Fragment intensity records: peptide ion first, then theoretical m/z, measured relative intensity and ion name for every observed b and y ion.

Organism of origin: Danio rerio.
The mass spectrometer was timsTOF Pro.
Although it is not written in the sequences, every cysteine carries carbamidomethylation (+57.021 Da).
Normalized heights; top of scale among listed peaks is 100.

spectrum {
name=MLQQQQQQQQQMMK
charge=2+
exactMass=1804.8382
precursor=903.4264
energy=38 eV
m/e abundance annotation
245.132 47 b2
278.153 52 y2
373.190 85 b3
409.194 94 y3
501.249 63 b4
537.252 39 y4
629.308 65 b5
665.311 66 y5
757.366 81 b6
793.370 40 y6
885.425 100 b7
921.428 15 y7
1013.483 19 b8
1049.487 97 y8
1177.545 18 y9
1269.600 85 b10
1433.662 100 y11
}

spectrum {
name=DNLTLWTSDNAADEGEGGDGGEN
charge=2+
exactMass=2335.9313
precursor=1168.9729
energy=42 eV
m/e abundance annotation
230.077 40 b2
343.161 19 b3
444.209 51 b4
491.173 100 y5
557.293 23 b5
734.259 19 y8
743.372 60 b6
844.420 40 b7
1160.522 49 b10
1302.596 68 b12
1493.526 19 y16
}

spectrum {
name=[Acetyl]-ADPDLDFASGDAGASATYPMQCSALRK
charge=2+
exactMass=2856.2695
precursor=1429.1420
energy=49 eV
m/e abundance annotation
303.214 64 y2
326.135 15 b3
441.162 76 b4
554.246 100 b5
574.367 71 y5
669.273 63 b6
734.398 17 y6
816.341 71 b7
862.456 15 y7
887.378 49 b8
1031.432 24 b10
1090.550 19 y9
1217.496 15 b12
1432.586 59 b15
1604.671 36 b17
1640.788 20 y15
}